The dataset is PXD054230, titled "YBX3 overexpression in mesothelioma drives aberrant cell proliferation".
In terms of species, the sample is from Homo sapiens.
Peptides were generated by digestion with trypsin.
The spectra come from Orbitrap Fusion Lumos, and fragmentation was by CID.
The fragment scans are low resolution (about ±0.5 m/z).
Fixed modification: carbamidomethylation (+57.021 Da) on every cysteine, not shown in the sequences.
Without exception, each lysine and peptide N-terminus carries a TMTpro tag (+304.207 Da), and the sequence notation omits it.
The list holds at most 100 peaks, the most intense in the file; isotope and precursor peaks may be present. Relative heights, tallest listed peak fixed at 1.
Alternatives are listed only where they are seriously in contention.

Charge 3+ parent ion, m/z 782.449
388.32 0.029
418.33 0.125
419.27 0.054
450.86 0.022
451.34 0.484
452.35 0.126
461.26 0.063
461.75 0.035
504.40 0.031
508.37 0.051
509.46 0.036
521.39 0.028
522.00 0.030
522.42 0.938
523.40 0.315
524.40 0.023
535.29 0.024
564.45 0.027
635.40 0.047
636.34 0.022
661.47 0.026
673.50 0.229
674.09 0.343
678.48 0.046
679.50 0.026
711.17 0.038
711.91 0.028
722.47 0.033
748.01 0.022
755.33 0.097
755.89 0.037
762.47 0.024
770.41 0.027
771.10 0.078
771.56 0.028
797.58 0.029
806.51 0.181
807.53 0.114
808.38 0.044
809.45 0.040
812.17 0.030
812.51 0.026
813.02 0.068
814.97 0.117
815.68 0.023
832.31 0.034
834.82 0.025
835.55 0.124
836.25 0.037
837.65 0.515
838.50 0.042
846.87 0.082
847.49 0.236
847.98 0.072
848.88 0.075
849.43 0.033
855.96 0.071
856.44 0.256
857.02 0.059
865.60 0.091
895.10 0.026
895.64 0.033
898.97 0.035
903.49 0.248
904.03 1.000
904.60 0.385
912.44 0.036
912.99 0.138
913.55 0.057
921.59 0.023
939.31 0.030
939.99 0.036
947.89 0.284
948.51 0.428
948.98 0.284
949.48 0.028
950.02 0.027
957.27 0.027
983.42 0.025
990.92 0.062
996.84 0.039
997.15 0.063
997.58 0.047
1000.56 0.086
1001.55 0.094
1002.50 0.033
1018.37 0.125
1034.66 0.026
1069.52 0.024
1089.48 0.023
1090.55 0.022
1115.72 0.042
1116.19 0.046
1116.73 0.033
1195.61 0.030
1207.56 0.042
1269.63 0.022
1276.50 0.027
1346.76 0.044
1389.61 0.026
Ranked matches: {"ILFQPQTNVYDSLAK": "almost certain, 99%"}
PTMs: only the fixed ones; Chemical formula: C96[13C]14H175N21[15N]4O30; Cleavages seen: 9 of 14; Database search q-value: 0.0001; Source protein: Protein transport protein Sec24D (SEC24D, O94855); Taxon: Homo sapiens; Observed mass: 2344.325 Da
Identified fragments:
522.42	y2
837.65	y5
451.34	y1
948.51	b14++
523.40	y2 13C
856.44	b12++
903.49	b5 or b13-H2O++
673.50	b9++
806.51	b4
912.99	b13++
452.35	y1 13C
418.33	b1
807.53	b4 13C
755.33	b10++
1000.56	y6
635.40	y3
678.48	b3
838.50	y5 13C
722.47	y4
504.40	y2-H2O
770.41	y11++
679.50	b3 13C
636.34	y3 13C